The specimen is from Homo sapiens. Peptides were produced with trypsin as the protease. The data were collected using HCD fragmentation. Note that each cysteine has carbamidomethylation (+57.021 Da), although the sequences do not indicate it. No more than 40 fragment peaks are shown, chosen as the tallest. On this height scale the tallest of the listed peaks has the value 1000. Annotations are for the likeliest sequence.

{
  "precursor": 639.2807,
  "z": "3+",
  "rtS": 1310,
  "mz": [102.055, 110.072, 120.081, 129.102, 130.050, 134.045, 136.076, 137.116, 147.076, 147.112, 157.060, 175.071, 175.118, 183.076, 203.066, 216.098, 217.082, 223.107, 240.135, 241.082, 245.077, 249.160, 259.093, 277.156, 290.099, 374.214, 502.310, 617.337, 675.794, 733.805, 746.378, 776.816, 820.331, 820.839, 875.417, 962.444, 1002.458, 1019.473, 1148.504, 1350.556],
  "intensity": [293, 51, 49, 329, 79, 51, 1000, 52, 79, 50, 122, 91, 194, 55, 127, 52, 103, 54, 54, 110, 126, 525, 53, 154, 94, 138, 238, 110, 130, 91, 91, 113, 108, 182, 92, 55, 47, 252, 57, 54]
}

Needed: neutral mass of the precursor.
1914.820 Da, calculated as (m/z − 1.00728) × 3.

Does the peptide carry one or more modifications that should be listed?
No, none to report.

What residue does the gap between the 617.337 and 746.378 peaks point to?
For a gap of 129.041, the match is glutamate (E), with residue mass 129.043.

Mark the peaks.
imm(E) 102.055, imm(Y) 136.076, internal-SS-CO 147.076, internal-SS-H2O 157.060, internal-SS 175.071, y1 175.118, internal-SD 203.066, internal-SE 217.082, internal-EE-H2O 241.082, internal-DE 245.077, a2 249.160, internal-EE 259.093, b2 277.156, internal-SSD 290.099, y3 374.214, y4 502.310, y5 617.337, y12++ 675.794, y6 746.378, y14++ 776.816, y15++ 820.331, y15++ 13C 820.839, y7 875.417, y8 962.444, y9-NH3 1002.458, y9 1019.473, y10 1148.504, y12 1350.556

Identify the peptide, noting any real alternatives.
IYSSDSDEGSEEDKAQR, 99%

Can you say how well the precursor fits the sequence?
m/z (calc) = 639.2766; error = +6.4 ppm.

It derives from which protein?
RNA polymerase-associated protein LEO1 (LEO1, Q8WVC0), residues 605 to 621.

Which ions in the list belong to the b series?
b2.

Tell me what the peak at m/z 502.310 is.
For m/z 502.310, the assignment is y4: the last 4 residues (KAQR), charge 1+.